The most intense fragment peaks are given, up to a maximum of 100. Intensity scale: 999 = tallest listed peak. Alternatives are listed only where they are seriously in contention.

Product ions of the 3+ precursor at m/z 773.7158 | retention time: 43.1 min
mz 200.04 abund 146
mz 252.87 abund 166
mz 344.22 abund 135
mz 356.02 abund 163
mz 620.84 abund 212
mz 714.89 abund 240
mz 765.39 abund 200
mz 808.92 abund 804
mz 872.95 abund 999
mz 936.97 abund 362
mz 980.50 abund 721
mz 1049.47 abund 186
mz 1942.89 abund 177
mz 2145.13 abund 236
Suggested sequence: GSSQSQQSTSTGSSTARPGLAAPR
Assignment confidence: good
Theoretical neutral mass: 2318.1211 Da
Precursor mass error: +1.9 ppm
Explained intensity: 70%
Order not shown by the fragments: G1-Q4, S8-T9, S10-T11, G12-R24
Interpreted peaks: 620.84 -> y13++ | 714.89 -> y15++ | 808.92 -> y17++ | 872.95 -> y18++ | 936.97 -> y19++ | 980.50 -> y20++

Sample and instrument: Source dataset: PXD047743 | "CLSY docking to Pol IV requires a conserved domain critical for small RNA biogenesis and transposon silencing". Sampled organism(s): Arabidopsis thaliana. Enzyme used for proteolysis: trypsin. Instrument of acquisition: Q Exactive.